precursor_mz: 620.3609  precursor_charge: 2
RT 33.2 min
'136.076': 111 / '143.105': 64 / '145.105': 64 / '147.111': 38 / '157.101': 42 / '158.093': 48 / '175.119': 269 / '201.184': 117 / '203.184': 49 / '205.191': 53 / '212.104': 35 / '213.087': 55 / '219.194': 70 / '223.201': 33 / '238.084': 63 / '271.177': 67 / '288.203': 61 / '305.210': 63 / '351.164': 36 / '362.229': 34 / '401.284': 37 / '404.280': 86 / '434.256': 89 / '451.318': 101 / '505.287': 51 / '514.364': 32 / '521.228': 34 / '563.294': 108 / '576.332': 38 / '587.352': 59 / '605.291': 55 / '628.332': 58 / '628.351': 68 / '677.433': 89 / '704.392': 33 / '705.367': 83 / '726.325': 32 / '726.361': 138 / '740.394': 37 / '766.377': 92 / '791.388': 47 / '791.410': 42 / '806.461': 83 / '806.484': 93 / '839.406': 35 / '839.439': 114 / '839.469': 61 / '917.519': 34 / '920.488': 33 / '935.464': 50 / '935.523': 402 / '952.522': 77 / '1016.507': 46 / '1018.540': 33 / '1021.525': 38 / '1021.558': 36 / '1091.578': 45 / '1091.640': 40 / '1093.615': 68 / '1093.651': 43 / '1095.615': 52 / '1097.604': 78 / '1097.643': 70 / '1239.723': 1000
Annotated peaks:
- 175.119: y1 +R
- 288.203: y2 +L
- 401.284: y3 +L
- 514.364: y4 +L
- 677.433: y5 +Y
- 806.484: y6 +E
- 434.256: b1 +[+304.2054]-E
- 563.294: b2 +E
- 726.361: b3 +Y
- 839.439: b4 +L
- 952.522: b5 +L
- 158.093: y1-NH3
- 271.177: y2-NH3
- 1239.723: precursor
- 136.076: immonium Y
- 305.210: intact tag
Proposed peptides:
#1 [+304.2054]-EEYLLLR 0.99
Modified residues: an iTRAQ 8-plex tag on the N-terminus; Elemental formula: C50[13C]7H94N13[15N]O16; Calculated mass: 1238.7177 Da; Mass error: -8.5 ppm; Cleavages seen: 6 of 6; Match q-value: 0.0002; Taxon: Felis catus; Observed mass: 1238.707 Da

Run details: organism=Felis catus. Sample conditions: time: 7 days post-infection. Enzyme: trypsin. These spectra were measured on TripleTOF 5600.